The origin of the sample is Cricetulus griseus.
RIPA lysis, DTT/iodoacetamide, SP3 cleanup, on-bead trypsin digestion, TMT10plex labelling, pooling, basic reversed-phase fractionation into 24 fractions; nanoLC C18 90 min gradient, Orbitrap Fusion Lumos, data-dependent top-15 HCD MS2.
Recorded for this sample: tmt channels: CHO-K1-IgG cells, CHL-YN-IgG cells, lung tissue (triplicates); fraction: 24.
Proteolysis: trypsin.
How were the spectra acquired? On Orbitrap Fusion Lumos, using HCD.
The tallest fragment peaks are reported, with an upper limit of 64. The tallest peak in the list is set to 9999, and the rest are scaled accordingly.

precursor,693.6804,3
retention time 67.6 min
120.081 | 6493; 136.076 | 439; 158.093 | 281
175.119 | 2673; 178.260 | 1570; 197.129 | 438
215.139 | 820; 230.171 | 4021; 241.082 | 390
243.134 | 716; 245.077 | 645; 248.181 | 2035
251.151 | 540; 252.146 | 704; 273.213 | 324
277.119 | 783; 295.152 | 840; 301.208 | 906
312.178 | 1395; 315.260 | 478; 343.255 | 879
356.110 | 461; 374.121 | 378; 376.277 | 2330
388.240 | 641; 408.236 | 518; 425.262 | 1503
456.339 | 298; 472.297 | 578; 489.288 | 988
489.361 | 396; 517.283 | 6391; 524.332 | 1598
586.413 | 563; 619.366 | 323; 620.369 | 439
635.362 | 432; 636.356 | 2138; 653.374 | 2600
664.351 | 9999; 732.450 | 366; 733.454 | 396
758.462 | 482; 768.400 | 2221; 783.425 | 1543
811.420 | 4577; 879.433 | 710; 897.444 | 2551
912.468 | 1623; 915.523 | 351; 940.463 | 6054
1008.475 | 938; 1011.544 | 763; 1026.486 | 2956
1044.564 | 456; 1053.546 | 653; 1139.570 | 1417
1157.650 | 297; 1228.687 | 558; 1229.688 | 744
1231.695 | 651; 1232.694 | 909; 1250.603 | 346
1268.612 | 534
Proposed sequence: (tmt)-ASEFFELEEDEVLHR (very high)
Mass error: +1.6 ppm | Share of listed intensity explained: 81% | Cleavages seen: 14 of 14 | Observed mass: 2078.019 Da | Order taken from the database: none
Marked peaks: y1 (175.119), y2 (312.178), y3 (425.262), y4 (524.332), y5 (653.374), y6 (768.400), y7 (897.444), y8 (1026.486), y9 (1139.570), y10 (1268.612), b1 (301.208), b2 (388.240), b3 (517.283), b4 (664.351), b5 (811.420), b6 (940.463), b7 (1053.546), y1-NH3 (158.093), y2-NH3 (295.152), y3-NH3 (408.236), y5-H2O (635.362), y7-H2O (879.433), y8-H2O (1008.475), y10-H2O (1250.603), a1 (273.213), a3 (489.288), a4 (636.356), a5 (783.425), a6 (912.468), internal-EL-CO (215.139), internal-EL (243.134), internal-ED (245.077), internal-LH (251.151), internal-EF (277.119), internal-EED-H2O (356.110), internal-EED (374.121), imm F (120.081), whole tag (230.171)